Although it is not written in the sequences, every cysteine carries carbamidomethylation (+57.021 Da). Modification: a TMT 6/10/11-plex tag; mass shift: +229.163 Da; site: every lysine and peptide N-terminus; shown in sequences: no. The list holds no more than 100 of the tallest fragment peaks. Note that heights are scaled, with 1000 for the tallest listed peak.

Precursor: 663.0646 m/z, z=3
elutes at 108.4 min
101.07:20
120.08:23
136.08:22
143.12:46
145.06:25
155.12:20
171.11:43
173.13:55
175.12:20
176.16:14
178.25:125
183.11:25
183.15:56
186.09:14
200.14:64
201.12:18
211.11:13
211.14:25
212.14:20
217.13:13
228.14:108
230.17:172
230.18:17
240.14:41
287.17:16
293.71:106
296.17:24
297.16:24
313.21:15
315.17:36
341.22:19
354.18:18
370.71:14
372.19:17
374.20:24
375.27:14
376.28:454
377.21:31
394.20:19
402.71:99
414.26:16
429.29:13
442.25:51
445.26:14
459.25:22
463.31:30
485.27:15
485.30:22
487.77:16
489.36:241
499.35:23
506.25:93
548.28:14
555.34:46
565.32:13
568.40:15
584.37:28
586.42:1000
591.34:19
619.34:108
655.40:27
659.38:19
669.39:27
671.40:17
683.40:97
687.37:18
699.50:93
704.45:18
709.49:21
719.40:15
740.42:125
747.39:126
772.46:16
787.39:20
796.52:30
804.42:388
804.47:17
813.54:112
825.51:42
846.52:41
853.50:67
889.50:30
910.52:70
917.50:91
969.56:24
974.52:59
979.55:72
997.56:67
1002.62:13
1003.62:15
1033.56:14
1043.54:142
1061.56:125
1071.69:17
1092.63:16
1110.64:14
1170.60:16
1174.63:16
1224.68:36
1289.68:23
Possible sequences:
  M[Oxidation]ELQGLGSINLPLK: very high
Precursor error: +6.6 ppm
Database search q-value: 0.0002
Assignments:
101.07 imm Q
143.12 int GL-CO
145.06 int GS
171.11 int GL
173.13 int SI-CO
183.11 int SI-H2O
183.15 int LP-CO
186.09 int QG
200.14 int IN-CO
201.12 int SI
211.14 int LP
228.14 int IN
230.17 cleaved tag
293.71 y3²⁺
297.16 int SIN-H2O
315.17 int SIN
341.22 int INL
372.19 int GSIN
376.28 y1
377.21 b1
442.25 b2-CH4SO
489.36 y2
506.25 b2
555.34 b3-CH4SO
568.40 y3-H2O
586.42 y3
591.34 a3
619.34 b3
683.40 b4-CH4SO
699.50 y4
719.40 a4
740.42 b5-CH4SO
747.39 b4
787.39 b5-NH3
796.52 y5-NH3
804.42 b5
813.54 y5
853.50 b6-CH4SO
889.50 a6
910.52 b7-CH4SO
917.50 b6
974.52 b7
997.56 b8-CH4SO
1033.56 a8
1043.54 b8-H2O
1061.56 b8
1110.64 b9-CH4SO
1174.63 b9
1224.68 b10-CH4SO

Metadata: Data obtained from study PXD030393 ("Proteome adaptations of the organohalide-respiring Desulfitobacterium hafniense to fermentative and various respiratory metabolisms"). Material from Desulfitobacterium hafniense DCB-2 was analysed. The sample: strain: DCB-2; material: cells; extract: OFF-Gel peptide fraction; fraction: 07. For digestion, trypsin was used. MS/MS on Orbitrap Fusion Lumos, fragmentation by HCD.